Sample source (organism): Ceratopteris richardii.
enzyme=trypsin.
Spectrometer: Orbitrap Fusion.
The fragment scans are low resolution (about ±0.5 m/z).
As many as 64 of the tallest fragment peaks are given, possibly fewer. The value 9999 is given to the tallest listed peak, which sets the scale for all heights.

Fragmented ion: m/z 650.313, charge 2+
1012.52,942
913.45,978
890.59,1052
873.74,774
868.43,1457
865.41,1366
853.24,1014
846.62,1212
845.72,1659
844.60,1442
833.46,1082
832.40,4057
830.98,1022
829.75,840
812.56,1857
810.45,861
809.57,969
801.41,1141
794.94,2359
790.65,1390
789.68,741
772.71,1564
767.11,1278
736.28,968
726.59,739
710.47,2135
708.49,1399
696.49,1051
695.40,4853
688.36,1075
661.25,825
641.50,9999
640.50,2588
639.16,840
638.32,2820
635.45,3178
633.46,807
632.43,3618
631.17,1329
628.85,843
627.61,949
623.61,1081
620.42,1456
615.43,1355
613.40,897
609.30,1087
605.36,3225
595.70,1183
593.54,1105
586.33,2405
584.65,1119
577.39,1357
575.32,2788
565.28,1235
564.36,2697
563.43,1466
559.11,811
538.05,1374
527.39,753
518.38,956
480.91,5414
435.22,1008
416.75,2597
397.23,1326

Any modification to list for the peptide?
Yes. Modification entry: cyclisation to pyroglutamate on the N-terminus.

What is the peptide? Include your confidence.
{"(-17.03)-QLDGAHMEFLR": "99%"}

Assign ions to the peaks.
397.23  b4
435.22  y3
480.91  y8++
564.36  y4
565.28  y4 iso1
605.36  b6
641.50  parent-H2O++
695.40  y5
696.49  y5 iso1
736.28  b7
832.40  y6
833.46  y6 iso1
865.41  b8
1012.52  b9

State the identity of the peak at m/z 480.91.
At m/z 480.91 the ion is y8++, which denotes the last 8 residues (GAHMEFLR), charge 2+.

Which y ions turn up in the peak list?
y3, y4, y5, y6 and y8.